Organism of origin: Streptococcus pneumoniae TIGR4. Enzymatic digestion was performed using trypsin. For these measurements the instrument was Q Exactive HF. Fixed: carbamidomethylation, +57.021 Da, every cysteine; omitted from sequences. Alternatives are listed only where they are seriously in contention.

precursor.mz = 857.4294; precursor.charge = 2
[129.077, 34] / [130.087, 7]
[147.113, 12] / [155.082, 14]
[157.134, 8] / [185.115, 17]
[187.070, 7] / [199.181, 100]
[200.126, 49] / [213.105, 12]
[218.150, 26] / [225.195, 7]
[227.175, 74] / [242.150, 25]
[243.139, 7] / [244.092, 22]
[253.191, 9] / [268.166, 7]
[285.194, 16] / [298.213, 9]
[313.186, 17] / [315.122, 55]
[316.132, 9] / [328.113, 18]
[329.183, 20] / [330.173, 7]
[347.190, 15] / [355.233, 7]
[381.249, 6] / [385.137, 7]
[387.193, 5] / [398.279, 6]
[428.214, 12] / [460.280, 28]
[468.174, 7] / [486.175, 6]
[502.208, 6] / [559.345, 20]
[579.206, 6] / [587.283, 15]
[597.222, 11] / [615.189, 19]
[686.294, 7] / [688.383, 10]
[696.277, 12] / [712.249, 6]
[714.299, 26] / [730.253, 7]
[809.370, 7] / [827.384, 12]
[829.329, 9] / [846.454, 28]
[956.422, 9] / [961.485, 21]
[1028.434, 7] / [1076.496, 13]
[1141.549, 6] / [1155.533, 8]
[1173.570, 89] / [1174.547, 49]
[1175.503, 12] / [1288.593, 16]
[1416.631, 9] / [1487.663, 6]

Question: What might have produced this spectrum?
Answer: LLAGADPDDGTEVIEAK (secure, 99%)

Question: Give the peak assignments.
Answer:
- 147.11: y1
- 218.15: y2
- 347.19: y3
- 460.28: y4
- 559.35: y5
- 688.38: y6
- 846.45: y8
- 961.49: y9
- 1076.50: y10
- 1173.57: y11
- 587.28: y11²⁺
- 1288.59: y12
- 1416.63: y14
- 1487.66: y15
- 227.18: b2
- 298.21: b3
- 355.23: b4
- 1155.53: b12
- 130.09: y1-NH3
- 329.18: y3-H2O
- 199.18: a2
- 187.07: internal AD
- 242.15: internal LAG
- 244.09: internal GAD
- 313.19: internal LAGA
- 328.11: internal DPD
- 385.14: internal PDDG

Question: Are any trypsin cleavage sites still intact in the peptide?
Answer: No missed sites.